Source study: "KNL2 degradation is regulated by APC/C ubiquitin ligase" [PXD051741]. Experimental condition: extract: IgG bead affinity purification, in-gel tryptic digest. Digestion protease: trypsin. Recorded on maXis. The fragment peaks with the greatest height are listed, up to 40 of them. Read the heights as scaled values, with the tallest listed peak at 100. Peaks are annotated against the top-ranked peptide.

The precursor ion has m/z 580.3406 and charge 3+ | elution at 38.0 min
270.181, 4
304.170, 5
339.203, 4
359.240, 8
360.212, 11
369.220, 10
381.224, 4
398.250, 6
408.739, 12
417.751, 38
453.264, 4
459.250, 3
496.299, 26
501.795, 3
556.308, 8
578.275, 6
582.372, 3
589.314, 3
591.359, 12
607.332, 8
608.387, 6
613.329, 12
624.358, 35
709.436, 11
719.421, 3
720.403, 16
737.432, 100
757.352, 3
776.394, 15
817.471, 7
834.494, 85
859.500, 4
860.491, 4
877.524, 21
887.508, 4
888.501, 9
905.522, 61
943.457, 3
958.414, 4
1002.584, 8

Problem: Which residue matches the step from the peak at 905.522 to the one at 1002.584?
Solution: Observed 97.062, residue mass 97.053, matched to proline (P).

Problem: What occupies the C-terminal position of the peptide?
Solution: Arginine, i.e. R.

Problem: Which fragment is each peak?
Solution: 359.240 = y3+ | 496.299 = y4+ | 624.358 = y5+ | 398.250 = b3+ | 608.387 = b5+ | 737.432 = b6+ | 369.220 = b6++ | 834.494 = b7+ | 417.751 = b7++ | 905.522 = b8+ | 453.264 = b8++ | 1002.584 = b9+ | 501.795 = b9++ | 607.332 = y5-NH3+ | 304.170 = y5-NH3++ | 381.224 = b3-NH3+ | 591.359 = b5-NH3+ | 719.421 = b6-H2O+ | 720.403 = b6-NH3+ | 360.212 = b6-H2O++ | 408.739 = b7-H2O++ | 887.508 = b8-H2O+ | 888.501 = b8-NH3+ | 709.436 = a6+ | 877.524 = a8+ | 339.203 = internal PIQ

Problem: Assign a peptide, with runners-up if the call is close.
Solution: QLRPLEPAPIQHLAR (0.99)

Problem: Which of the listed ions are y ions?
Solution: y3, y4 and y5.